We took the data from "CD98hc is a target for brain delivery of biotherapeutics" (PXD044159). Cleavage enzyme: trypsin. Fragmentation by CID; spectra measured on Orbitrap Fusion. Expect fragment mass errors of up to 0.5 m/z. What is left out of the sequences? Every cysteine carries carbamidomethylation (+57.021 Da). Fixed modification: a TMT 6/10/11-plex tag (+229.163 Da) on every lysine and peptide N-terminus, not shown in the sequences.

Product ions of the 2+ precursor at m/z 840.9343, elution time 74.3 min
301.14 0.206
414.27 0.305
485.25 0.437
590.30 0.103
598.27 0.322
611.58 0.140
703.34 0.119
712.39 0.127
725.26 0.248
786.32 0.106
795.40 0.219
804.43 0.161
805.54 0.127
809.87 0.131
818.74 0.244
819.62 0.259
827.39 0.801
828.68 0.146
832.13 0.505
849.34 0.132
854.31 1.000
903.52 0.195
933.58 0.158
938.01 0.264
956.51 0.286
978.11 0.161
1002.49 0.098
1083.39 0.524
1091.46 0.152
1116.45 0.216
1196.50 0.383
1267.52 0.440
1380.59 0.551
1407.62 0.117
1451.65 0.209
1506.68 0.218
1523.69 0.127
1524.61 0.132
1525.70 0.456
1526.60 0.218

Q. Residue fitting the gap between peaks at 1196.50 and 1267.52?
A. Between the peaks lies a gap of 71.02, matching alanine (A), for which the residue mass is 71.04.

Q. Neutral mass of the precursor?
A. Neutral mass = 2 × (m/z − 1.00728) = 1679.854 Da.

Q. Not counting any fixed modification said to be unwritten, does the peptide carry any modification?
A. Nope.

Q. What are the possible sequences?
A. ALAINDECYQVR
Certainty: very high, 99%

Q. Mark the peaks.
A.
mz,ion
725.26,y5
854.31,y6
1083.39,y8
1196.50,y9
1267.52,y10
1380.59,y11
301.14,b1
414.27,b2
485.25,b3
598.27,b4
712.39,b5
827.39,b6
956.51,b7
1116.45,b8
1407.62,b10
1506.68,b11
832.13,p-18^2+